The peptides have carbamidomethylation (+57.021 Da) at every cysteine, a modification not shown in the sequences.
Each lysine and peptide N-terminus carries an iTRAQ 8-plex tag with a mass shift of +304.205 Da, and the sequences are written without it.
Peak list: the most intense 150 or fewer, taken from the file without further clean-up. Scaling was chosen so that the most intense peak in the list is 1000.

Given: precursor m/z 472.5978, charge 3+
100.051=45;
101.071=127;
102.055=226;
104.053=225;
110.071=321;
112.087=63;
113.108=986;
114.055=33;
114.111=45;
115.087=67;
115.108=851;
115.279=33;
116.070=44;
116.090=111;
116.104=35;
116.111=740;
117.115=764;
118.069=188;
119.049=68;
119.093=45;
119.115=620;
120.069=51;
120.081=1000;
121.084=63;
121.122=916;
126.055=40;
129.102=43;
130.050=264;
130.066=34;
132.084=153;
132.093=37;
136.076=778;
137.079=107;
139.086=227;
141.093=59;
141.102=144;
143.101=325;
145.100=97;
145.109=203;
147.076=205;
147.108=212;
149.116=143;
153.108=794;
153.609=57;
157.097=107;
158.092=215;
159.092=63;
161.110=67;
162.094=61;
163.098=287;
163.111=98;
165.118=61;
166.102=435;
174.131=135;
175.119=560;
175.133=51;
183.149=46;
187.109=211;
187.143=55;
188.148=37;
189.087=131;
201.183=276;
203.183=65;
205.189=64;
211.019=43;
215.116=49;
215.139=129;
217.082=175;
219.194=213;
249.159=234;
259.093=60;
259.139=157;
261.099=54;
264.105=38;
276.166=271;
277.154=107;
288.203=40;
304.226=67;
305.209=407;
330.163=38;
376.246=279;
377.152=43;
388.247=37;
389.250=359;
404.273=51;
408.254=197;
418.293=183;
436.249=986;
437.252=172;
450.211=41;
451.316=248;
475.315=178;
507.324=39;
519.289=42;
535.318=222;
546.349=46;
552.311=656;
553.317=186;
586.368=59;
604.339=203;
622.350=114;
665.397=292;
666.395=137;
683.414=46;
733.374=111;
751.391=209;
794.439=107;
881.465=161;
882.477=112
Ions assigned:
175.119 y1
276.166 y2
389.250 y3
552.311 y4
665.397 y5
794.439 y6
881.465 y7
436.249 b1
535.318 b2
622.350 b3
751.391 b4
158.092 y1-NH3
259.139 y2-NH3
604.339 b3-H2O
733.374 b4-H2O
408.254 a1
507.324 a2
330.163 int SEI
102.055 Imm-E
104.053 Imm-M
112.087 Imm-R-NH3
136.076 Imm-Y
305.209 intact tag
113.108 reporter ion
114.111 reporter ion
115.108 reporter ion
116.104 reporter ion
116.111 reporter ion
117.115 reporter ion
119.115 reporter ion
121.122 reporter ion
137.079 Imm-Y M+1
437.252 b1 M+1
553.317 y4 M+1
666.395 y5 M+1
Rank 1: MVSEIYLTR
Probability: 99%
Elemental formula: C56[13C]7H106N15[15N]O18S; Mass error: -5.7 ppm; Cleavages seen: 8 of 8; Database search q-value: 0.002; Precursor neutral mass: 1414.772 Da; Order taken from the database: none

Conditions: Proteins were proteolysed with trypsin. The instrument was Q Exactive.